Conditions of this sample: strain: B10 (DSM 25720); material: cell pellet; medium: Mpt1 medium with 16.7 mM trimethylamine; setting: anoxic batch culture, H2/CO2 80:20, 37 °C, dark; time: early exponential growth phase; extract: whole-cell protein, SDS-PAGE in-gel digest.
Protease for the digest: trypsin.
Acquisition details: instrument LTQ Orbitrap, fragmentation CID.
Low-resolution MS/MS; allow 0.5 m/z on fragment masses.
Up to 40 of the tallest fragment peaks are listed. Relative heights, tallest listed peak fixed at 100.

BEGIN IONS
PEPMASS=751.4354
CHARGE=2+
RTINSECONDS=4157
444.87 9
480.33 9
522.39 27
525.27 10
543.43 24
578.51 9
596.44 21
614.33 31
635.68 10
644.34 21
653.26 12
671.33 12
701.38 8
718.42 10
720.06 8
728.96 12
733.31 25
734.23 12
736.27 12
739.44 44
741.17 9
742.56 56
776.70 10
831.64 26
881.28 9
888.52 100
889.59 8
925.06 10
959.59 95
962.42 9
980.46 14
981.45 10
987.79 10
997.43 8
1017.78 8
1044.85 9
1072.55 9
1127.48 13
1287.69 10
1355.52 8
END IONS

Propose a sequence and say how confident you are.
1) TISQIAGPLVFVEK (prob. 99%)

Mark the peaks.
ion	m/z
y8++	444.87
y9++	480.33
y4	522.39
b5-H2O	525.27
b5	543.43
b6-H2O	596.44
b6	614.33
y12++	644.34
b7-H2O	653.26
b7	671.33
y13++	701.38
precursor-H2O++	742.56
y7	831.64
y8	888.52
y8 13C	889.59
y9	959.59
b10-H2O	962.42
b10	980.46
b10 13C	981.45
y10	1072.55
b11	1127.48
y12	1287.69

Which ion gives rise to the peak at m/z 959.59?
Identity of m/z 959.59: y9 - the last 9 residues (AGPLVFVEK), charge 1+.

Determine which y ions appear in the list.
y4, y7, y8, y9, y10, y12 and y13.